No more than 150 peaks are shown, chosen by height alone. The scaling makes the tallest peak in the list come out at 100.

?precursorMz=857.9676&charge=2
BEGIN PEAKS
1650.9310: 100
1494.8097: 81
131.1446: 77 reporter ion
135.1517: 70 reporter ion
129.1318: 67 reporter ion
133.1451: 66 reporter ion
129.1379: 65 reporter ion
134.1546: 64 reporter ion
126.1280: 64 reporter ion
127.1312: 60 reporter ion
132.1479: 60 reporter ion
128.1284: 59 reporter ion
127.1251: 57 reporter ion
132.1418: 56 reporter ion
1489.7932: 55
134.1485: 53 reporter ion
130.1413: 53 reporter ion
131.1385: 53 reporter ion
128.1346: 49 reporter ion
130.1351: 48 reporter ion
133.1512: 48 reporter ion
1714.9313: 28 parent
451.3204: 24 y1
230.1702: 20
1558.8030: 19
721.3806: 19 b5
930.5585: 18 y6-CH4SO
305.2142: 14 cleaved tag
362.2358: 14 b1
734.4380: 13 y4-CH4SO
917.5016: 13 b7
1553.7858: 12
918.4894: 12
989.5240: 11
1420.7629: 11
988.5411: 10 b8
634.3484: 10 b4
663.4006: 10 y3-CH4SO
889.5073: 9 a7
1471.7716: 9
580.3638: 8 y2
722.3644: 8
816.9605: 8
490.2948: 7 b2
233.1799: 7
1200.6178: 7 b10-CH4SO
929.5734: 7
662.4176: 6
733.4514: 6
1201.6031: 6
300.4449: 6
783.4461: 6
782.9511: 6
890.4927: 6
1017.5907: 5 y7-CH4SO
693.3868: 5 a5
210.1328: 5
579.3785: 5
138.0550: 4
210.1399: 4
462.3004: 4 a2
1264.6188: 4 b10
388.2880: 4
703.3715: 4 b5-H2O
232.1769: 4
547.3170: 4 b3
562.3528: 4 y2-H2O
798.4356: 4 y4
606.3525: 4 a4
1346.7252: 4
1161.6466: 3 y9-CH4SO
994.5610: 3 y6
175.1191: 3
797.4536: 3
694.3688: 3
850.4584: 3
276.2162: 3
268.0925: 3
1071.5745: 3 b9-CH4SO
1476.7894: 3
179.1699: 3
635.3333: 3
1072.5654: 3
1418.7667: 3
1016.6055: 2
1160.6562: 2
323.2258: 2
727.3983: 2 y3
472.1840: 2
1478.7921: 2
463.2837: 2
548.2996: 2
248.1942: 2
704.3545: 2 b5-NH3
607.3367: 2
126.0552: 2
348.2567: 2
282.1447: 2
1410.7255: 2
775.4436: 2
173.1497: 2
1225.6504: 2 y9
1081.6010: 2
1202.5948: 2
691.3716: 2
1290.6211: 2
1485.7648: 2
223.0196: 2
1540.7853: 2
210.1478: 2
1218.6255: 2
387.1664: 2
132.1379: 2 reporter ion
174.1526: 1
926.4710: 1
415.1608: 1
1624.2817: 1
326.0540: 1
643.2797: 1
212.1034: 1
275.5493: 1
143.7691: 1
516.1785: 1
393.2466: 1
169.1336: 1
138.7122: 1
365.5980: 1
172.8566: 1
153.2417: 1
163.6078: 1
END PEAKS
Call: (tmtpro)-GQGSSPVAM(ox)Q(deam)K(tmtpro) (0.99)
Modifications: a TMTpro tag on the N-terminus, oxidation on M9, deamidation on Q10 and a TMTpro tag on K11 | Molecular formula: C60[13C]14H125N15[15N]4O24S | Calculated monoisotopic mass: 1713.9217 Da | Bond coverage: 9 of 10 | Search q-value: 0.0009 | Source protein: Vinculin (VCL, P18206) | Residues: 342-352 | Measured neutral mass: 1713.921 Da

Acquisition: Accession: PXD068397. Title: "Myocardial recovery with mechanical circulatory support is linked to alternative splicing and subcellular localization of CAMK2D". Biological source: Homo sapiens. Proteolysis: trypsin. Acquisition was done on Q Exactive HF-X. Where isotope peaks gave a fragment's charge, it was converted to its singly charged m/z.